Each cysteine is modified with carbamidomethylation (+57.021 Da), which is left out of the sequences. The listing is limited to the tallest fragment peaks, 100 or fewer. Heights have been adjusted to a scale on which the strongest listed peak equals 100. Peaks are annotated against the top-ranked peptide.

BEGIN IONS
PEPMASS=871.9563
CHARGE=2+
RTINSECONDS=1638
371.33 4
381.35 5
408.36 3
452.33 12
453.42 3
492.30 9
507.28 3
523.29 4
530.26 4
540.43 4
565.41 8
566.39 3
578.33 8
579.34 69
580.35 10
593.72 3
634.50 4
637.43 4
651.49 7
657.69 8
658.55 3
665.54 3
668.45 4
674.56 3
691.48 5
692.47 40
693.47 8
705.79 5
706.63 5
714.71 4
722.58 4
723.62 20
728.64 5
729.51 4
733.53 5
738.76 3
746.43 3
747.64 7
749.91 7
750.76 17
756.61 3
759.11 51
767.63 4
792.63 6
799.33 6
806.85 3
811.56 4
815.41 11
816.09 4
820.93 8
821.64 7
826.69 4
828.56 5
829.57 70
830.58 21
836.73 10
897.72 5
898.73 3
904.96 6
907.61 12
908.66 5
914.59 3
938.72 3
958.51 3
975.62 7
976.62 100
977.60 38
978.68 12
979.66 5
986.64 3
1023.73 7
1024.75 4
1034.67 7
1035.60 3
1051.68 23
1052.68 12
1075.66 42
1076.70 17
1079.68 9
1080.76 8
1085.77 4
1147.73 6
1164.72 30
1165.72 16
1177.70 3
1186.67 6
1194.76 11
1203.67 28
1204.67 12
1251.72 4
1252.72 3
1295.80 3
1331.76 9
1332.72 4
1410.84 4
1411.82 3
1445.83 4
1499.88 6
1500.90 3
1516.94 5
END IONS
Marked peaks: 492.30 = y3 +CFR[Label:13C(6)15N(4)], 579.34 = y4 +S, 692.47 = y5 +I, 829.57 = y6 +H, 976.62 = y7 +F, 1075.66 = y8 +V, 1203.67 = y9 +Q, 1331.76 = y10 +Q, 1445.83 = y11 +N, 723.62 = y11^2, 759.11 = y12^2 +A, 815.41 = y13^2 +L, 540.43 = b5, 668.45 = b6 +Q, 767.63 = b7 +V, 914.59 = b8 +F, 1051.68 = b9 +H, 1164.72 = b10 +I, 1251.72 = b11 +S, 1411.82 = b12 +C, 811.56 = y6-H2O, 958.51 = y7-H2O, 1186.67 = y9-NH3, 1499.88 = y12-NH3, 651.49 = b6-NH3, 1034.67 = b9-NH3, 1147.73 = b10-NH3, 580.35 = y4 13C, 693.47 = y5 13C, 830.58 = y6 13C, 977.60 = y7 13C, 1035.60 = b9-NH3 13C, 1052.68 = b9 13C, 1076.70 = y8 13C, 1165.72 = b10 13C, 1204.67 = y9 13C, 1252.72 = b11 13C, 1332.72 = y10 13C, 1500.90 = y12-NH3 13C
Assignment: LLANQQVFHISCFR[Label:13C(6)15N(4)]
Confidence in the match: 0.99
Other contenders: -
Modifications: a heavy SILAC label on R14
Monoisotopic mass: 1741.8962 Da
Error: +1.1 ppm
Cleavages seen: 12 of 13
Organism: Mus musculus
Precursor neutral mass: 1741.898 Da
Residues whose order the peaks leave open: F13-R14

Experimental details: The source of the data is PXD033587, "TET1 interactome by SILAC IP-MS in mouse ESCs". This one is from Mus musculus. The sample: material: embryonic stem cells; silac mix: empty vector IP (light) vs Tet1 FLAG IP (heavy). The peptides come from proteins digested with trypsin. The peptide ions were fragmented by CID; the mass spectrometer was LTQ Orbitrap Velos. Fragment tolerance: 0.5 m/z.